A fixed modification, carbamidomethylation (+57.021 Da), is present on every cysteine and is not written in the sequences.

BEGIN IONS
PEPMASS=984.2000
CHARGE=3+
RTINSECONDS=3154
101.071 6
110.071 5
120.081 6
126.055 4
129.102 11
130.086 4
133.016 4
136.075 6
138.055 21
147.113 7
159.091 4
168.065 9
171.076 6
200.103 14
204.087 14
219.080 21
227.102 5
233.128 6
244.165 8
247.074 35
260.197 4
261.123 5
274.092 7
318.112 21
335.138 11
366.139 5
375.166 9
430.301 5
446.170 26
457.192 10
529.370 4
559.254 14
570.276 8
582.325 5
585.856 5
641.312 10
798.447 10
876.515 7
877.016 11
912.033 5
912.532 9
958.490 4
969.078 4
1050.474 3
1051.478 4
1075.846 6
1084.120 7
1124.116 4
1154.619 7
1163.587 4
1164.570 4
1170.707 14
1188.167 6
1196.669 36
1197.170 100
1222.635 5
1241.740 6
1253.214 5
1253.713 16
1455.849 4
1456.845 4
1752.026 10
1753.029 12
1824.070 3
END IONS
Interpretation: DMAQLPETEIAPAKDVAPSTVKEVGLLK
Probability correct: 0.90
Modifications: none
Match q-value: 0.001
Observed mass: 2949.578 Da
Identified fragments:
* 101.071 = imm Q
* 129.102 = y1-H2O
* 130.086 = y1-NH3
* 147.113 = y1
* 219.080 = a2
* 247.074 = b2
* 260.197 = y2
* 318.112 = b3
* 430.301 = y4
* 446.170 = b4
* 457.192 = int PETE
* 529.370 = y5
* 559.254 = b5
* 570.276 = int PETEI
* 582.325 = int PAKDVA
* 585.856 = y11 2+
* 641.312 = int PETEIA
* 876.515 = y17 2+
* 877.016 = y17 2+ M+1
* 912.033 = y18 2+
* 912.532 = y18 2+ M+1
* 1170.707 = y11
* 1196.669 = y23 2+
* 1197.170 = y23 2+ M+1
* 1241.740 = y12
* 1253.214 = y24 2+
* 1455.849 = y14
* 1456.845 = y14 M+1
* 1752.026 = y17
* 1753.029 = y17 M+1

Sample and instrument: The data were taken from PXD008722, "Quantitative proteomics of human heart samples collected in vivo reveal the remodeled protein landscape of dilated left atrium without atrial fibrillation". The specimen is from Homo sapiens. The sample: material: right atrium biopsy; clinical group: mitral valve regurgitation; fraction: 4. Proteins were cut into peptides with trypsin. Instrument: Q Exactive, HCD.